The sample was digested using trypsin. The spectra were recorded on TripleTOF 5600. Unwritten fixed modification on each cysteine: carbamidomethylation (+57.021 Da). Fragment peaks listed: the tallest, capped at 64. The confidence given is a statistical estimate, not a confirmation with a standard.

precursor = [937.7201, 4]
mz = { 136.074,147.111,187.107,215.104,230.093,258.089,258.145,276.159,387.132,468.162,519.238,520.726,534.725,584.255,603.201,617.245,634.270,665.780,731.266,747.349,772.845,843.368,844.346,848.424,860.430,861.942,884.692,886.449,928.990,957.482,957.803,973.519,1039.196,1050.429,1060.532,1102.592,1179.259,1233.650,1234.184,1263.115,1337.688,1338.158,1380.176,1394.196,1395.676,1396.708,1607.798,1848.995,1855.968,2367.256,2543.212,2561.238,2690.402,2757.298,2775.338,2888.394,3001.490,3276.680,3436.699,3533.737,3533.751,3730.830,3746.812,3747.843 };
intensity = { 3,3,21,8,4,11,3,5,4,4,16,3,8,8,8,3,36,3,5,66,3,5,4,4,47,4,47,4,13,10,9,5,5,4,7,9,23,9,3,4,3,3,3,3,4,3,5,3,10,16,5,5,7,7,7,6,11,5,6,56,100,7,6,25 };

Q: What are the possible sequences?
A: DVPCETDQLSHVYTLIIRPDATYSILIDNEEK (prob. 99%)

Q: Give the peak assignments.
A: 136.074 is Y immonium | 147.111 is y1 | 187.107 is a2 | 215.104 is b2 | 230.093 is int(PC-CO) | 258.089 is int(PC) | 258.145 is y2-H2O | 276.159 is y2 | 387.132 is int(PCE) | 519.238 is y4 | 617.245 is y5-NH3 | 634.270 is y5 | 731.266 is int(PCETDQ) | 747.349 is y6 | 772.845 is b13 2+ | 860.430 is y7 | 973.519 is y8 | 1060.532 is y9 | 1102.592 is y19 2+ | 1233.650 is y21 2+ | 1263.115 is b22 2+ | 1395.676 is y12 | 1607.798 is y14 | 2367.256 is y20 | 2690.402 is y23 | 2757.298 is b24-H2O | 2775.338 is b24 | 2888.394 is b25 | 3001.490 is b26 | 3276.680 is y28 | 3436.699 is y29 | 3533.751 is y30 | 3747.843 is precursor

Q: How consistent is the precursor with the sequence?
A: The error is +4.4 ppm, given a calculated m/z of 937.7160.

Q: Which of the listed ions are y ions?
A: y1, y2, y4, y5, y6, y7, y8, y9, y12, y14, y19, y20, y21, y23, y28, y29 and y30.